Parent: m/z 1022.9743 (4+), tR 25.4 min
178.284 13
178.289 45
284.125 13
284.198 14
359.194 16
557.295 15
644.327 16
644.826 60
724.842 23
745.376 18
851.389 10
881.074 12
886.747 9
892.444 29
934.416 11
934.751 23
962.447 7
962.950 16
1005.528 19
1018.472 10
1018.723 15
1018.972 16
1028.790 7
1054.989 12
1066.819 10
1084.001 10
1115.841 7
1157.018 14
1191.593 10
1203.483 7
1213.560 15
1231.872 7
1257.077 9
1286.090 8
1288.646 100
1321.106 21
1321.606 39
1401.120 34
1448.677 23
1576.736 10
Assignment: VALLSGGGSGHEPMHC[Carbamidomethyl]GYIGQGM[Oxidation]LSGAC[Carbamidomethyl]PGEIFTSPTPDK
Confidence: high, 85%
Other possibilities: something else, very low, 15%
Calculated mass: 4087.8536 Da | Mass error: +3.5 ppm | Explained intensity: 83% | Bonds covered: 15 of 39 | Protein match: PEP-dependent dihydroxyacetone kinase, dihydroxyacetone-binding subunit DhaK (dhaK, P76015) | Taxon: Escherichia coli
Matched peaks: internal PGE = 284.125, b3 = 284.198, y3 = 359.194, y5 = 557.295, y6 = 644.327, y12++ = 644.826, y13++ = 724.842, y7 = 745.376, b27+++ = 881.074, y8 = 892.444, b28+++ = 934.416, b28+++ isotope = 934.751, b19++ = 962.447, b19++ isotope = 962.950, y9 = 1005.528, precursor-H2O++++ = 1018.472, precursor-NH3++++ = 1018.723, precursor-NH3++++ isotope = 1018.972, b31+++ = 1028.790, b21++ = 1054.989, b23++ = 1157.018, y11 = 1191.593, b24++ = 1213.560, b25++ = 1257.077, y12 = 1288.646, b27++ = 1321.106, b27++ isotope = 1321.606, b28++ = 1401.120, y13 = 1448.677, y15 = 1576.736

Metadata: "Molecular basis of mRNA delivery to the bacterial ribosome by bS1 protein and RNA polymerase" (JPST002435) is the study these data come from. Species: Escherichia coli. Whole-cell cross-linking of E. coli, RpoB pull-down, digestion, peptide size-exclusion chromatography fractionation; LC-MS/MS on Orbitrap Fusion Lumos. Experimental condition: fraction: peptide SEC fraction 5. Protein digestion was performed with trypsin. MS instrument: Orbitrap Fusion Lumos | fragmentation: HCD.